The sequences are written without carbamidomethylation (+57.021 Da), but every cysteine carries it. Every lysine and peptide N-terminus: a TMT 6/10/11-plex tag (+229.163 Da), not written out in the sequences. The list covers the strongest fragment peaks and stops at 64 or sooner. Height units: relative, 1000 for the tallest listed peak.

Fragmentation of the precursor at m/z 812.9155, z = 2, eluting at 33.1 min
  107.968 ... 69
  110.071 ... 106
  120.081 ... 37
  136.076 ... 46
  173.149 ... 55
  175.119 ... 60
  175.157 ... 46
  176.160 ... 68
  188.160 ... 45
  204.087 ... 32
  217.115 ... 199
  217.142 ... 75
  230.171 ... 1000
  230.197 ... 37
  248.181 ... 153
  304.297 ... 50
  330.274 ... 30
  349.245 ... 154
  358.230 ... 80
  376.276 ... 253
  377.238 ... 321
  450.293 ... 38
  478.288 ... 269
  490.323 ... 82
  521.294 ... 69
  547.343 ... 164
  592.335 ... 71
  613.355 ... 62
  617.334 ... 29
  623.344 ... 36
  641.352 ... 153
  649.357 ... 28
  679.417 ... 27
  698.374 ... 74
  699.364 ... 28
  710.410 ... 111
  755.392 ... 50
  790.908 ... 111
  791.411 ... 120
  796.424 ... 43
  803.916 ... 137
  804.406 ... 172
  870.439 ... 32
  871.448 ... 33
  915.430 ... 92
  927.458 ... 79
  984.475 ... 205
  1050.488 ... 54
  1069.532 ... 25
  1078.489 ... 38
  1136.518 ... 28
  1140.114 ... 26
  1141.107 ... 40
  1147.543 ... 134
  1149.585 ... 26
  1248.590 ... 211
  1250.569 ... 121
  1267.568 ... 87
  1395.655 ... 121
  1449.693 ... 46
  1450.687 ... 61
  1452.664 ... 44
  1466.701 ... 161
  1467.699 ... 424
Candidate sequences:
- FTYGGCYGNK: near certain, 99%
Modified residues: only the fixed ones
Explained intensity: 59%
Cleavages seen: 9 of 9
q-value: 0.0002
Species: Rattus norvegicus
Observed mass: 1623.816 Da
Matched peaks:
  107.968 ... 69 "unassigned"
  110.071 ... 106 "unassigned"
  120.081 ... 37 "F immonium"
  136.076 ... 46 "Y immonium"
  173.149 ... 55 "unassigned"
  175.119 ... 60 "unassigned"
  175.157 ... 46 "unassigned"
  176.160 ... 68 "unassigned"
  188.160 ... 45 "unassigned"
  204.087 ... 32 "unassigned"
  217.115 ... 199 "unassigned"
  217.142 ... 75 "unassigned"
  230.171 ... 1000 "whole tag"
  230.197 ... 37 "unassigned"
  248.181 ... 153 "unassigned"
  304.297 ... 50 "unassigned"
  330.274 ... 30 "unassigned"
  349.245 ... 154 "a1"
  358.230 ... 80 "unassigned"
  376.276 ... 253 "y1"
  377.238 ... 321 "b1"
  450.293 ... 38 "a2"
  478.288 ... 269 "b2"
  490.323 ... 82 "y2"
  521.294 ... 69 "unassigned"
  547.343 ... 164 "y3"
  592.335 ... 71 "unassigned"
  613.355 ... 62 "a3"
  617.334 ... 29 "unassigned"
  623.344 ... 36 "b3-18"
  641.352 ... 153 "b3"
  649.357 ... 28 "unassigned"
  679.417 ... 27 "unassigned"
  698.374 ... 74 "b4"
  699.364 ... 28 "unassigned"
  710.410 ... 111 "y4"
  755.392 ... 50 "b5"
  790.908 ... 111 "unassigned"
  791.411 ... 120 "unassigned"
  796.424 ... 43 "unassigned"
  803.916 ... 137 "precursor-18^2"
  804.406 ... 172 "precursor-17^2"
  870.439 ... 32 "y5"
  871.448 ... 33 "y5 M+1"
  915.430 ... 92 "b6"
  927.458 ... 79 "y6"
  984.475 ... 205 "y7"
  1050.488 ... 54 "a7"
  1069.532 ... 25 "unassigned"
  1078.489 ... 38 "b7"
  1136.518 ... 28 "unassigned"
  1140.114 ... 26 "unassigned"
  1141.107 ... 40 "unassigned"
  1147.543 ... 134 "y8"
  1149.585 ... 26 "unassigned"
  1248.590 ... 211 "y9"
  1250.569 ... 121 "unassigned"
  1267.568 ... 87 "unassigned"
  1395.655 ... 121 "unassigned"
  1449.693 ... 46 "unassigned"
  1450.687 ... 61 "unassigned"
  1452.664 ... 44 "unassigned"
  1466.701 ... 161 "unassigned"
  1467.699 ... 424 "unassigned"

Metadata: This sample is of Rattus norvegicus origin. The sample: material: adenohypophysis; multiplexed conditions: negative control and GnRH (gonadorelin) treated. For digestion, trypsin was used. Mass spectrometer Q Exactive HF, fragmentation HCD.